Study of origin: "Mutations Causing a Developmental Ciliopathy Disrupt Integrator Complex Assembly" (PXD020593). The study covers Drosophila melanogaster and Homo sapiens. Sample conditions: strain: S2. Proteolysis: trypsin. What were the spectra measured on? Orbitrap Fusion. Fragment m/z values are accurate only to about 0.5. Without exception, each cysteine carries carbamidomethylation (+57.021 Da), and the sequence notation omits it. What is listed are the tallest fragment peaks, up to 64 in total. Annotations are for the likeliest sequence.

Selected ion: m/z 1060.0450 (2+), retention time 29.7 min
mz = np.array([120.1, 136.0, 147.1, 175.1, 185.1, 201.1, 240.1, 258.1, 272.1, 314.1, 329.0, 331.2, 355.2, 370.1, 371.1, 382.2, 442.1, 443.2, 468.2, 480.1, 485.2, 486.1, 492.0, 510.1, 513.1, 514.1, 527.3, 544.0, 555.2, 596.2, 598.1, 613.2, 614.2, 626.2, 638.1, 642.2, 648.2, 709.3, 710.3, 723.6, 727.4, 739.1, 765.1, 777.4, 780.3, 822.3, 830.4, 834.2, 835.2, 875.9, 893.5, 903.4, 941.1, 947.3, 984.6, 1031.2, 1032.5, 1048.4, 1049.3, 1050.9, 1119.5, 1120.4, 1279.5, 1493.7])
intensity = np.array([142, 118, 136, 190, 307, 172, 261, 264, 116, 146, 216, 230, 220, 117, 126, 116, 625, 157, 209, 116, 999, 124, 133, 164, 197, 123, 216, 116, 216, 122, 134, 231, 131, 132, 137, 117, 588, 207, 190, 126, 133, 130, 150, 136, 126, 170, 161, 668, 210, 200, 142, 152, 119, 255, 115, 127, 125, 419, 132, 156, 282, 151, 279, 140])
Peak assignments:
* 175.1 = y1 +R
* 485.2 = y4 +PNV
* 648.2 = y5 +Y
* 777.4 = y6 +E
* 834.2 = y7 +G
* 947.3 = y8 +L
* 1048.4 = y9 +T
* 1119.5 = y10 +A
* 1279.5 = y11 +C
* 1493.7 = y13 +TL
* 903.4 = y16++ +QIA
* 185.1 = b2 +IA
* 314.1 = b3 +E
* 442.1 = b4 +Q
* 555.2 = b5 +I
* 626.2 = b6 +A
* 727.4 = b7 +T
* 370.1 = y3-H2O
* 371.1 = y3-NH3
* 468.2 = y4-NH3
* 709.3 = b7-H2O
* 822.3 = b8-H2O
* 527.3 = a5
* 598.1 = a6
* 1050.9 = precursor-H2O++
* 136.0 = Imm-Y
* 443.2 = b4 M+1
* 486.1 = y4 M+1
* 835.2 = y7 M+1
* 1049.3 = y9 M+1
* 1120.4 = y10 M+1
Top candidate: IAEQIATLCATLGEYPNVR (prob. 99%)
Modified residues: only the fixed ones | Calculated mass: 2118.0779 Da | Precursor error: -1.2 ppm | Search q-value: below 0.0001 | Source protein: Protein ROP (Rop, Q07327) | Measured neutral mass: 2118.075 Da